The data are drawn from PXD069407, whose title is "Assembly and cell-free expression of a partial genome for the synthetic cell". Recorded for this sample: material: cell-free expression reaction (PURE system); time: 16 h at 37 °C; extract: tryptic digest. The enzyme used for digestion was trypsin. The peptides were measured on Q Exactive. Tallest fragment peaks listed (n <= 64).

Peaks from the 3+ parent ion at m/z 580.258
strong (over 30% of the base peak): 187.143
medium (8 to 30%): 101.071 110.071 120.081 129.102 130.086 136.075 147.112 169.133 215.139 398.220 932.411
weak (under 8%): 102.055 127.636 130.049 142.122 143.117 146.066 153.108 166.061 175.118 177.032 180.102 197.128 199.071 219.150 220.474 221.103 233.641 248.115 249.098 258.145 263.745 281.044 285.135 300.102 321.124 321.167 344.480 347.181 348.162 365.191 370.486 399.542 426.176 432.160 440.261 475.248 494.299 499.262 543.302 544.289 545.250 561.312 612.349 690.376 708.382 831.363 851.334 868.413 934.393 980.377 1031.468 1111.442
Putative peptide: TIFHLM[+15.9949]PC[+305.0682]AEQK
Confidence: 0.70
Close rivals: another sequence or form, 0.30
Precursor neutral mass: 1737.752 Da
Ion assignments: 101.071 (immonium Q); 102.055 (immonium E); 110.071 (immonium H); 120.081 (immonium F); 129.102 (y1-H2O+); 130.086 (y1-NH3+); 147.112 (y1+); 187.143 (a2+); 197.128 (b2-H2O+); 215.139 (b2+); 258.145 (y2-NH3+); 285.135 (int FH); 398.220 (int IFH); 475.248 (y4+); 499.262 (b4+); 545.250 (int FHLM[+15.9949]); 612.349 (b5+); 980.377 (y6+)